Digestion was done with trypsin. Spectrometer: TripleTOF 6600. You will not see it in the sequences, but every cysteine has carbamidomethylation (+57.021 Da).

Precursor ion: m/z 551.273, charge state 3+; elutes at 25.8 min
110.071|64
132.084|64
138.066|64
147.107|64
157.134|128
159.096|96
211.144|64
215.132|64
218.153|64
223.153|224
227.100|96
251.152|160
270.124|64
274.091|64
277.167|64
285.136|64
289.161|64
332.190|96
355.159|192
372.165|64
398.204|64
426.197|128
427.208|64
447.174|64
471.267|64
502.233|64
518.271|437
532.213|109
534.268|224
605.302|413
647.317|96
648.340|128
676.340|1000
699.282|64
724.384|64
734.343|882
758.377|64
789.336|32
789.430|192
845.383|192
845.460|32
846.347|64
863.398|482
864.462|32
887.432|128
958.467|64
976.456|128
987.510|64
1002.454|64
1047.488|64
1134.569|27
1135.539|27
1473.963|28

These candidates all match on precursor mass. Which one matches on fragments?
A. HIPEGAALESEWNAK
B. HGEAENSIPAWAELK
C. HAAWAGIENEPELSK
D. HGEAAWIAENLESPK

A. Looking at matched b and y ions, we get 12 for A, 0 for B, 0 for C and 1 for D.

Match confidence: 99%
Explained peaks: 110.071: H immonium; 211.144: IP internal; 218.153: y2; 223.153: a2; 251.152: b2; 332.190: y3; 355.159: PEGA internal; 372.165: WNA internal; 426.197: PEGAA internal; 518.271: y4; 534.268: b5; 605.302: b6; 647.317: y5; 676.340: b7; 734.343: y6; 789.430: b8; 845.383: y7-H2O; 846.347: y7-NH3; 863.398: y7; 958.467: y8-H2O; 976.456: y8